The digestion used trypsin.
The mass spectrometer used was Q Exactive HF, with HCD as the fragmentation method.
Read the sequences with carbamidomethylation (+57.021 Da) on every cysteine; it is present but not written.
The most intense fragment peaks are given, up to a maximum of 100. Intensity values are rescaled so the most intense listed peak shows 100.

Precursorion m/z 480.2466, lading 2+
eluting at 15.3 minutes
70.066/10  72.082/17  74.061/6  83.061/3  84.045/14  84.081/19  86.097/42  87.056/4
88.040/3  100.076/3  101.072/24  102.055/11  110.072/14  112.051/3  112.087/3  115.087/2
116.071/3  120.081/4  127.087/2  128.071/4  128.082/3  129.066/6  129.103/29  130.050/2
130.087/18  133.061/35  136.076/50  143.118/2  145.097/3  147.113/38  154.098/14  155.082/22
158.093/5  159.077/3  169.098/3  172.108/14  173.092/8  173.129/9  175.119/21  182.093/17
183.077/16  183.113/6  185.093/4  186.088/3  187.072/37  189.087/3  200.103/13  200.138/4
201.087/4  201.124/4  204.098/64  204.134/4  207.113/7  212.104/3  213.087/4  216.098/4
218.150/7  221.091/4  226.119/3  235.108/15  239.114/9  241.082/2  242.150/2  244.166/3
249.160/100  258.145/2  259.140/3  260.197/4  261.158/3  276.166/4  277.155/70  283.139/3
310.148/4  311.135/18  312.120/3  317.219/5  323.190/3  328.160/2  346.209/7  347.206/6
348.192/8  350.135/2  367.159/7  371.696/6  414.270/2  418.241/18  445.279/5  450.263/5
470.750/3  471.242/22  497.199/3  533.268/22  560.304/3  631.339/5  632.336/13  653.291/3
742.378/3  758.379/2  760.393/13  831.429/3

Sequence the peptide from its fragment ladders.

The precursor has m/z 480.2466 and charge 2+, which gives a neutral mass of 958.479 Da.

Series: y; read from: C-terminus; start: water plus a proton (19.018):
y1 175.119: +156.101 = R
y2 276.166: +101.047 = T
y3 347.206: +71.040 = A
y4 418.241: +71.035 = A
y5 533.268: +115.027 = D
y6 632.336: +99.068 = V
y7 760.393: +128.057 = Q
y8 831.429: +71.036 = A
What remains between the final y ion and the whole peptide (MH+)? 128.06 = Q

b series, N-terminal end first, starting from the mass of a proton (1.007):
b2 200.103: +199.096 = a gap that may be A + Q (this step gives no order)
b3 328.160: +128.057 = Q

The assignment is QAQVDAATR, and calculation gives its mass as 958.483 Da.

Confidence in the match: 90%
Ions assigned: 175.12 y1 +R | 276.17 y2 +T | 347.21 y3 +A | 418.24 y4 +A | 533.27 y5 +D | 632.34 y6 +V | 760.39 y7 +Q | 831.43 y8 +A | 200.10 b2 +QA | 328.16 b3 +Q | 158.09 y1-NH3 | 259.14 y2-NH3 | 742.38 y7-H2O | 371.70 y7-H2O^2+ | 182.09 b2-H2O | 183.08 b2-NH3 | 310.15 b3-H2O | 311.14 b3-NH3 | 101.07 a1 | 172.11 a2 | 471.24 parent-H2O^2+ | 72.08 V immonium | 74.06 T immonium | 84.05 Q-NH3 immonium | 88.04 D immonium | 112.09 R-NH3 immonium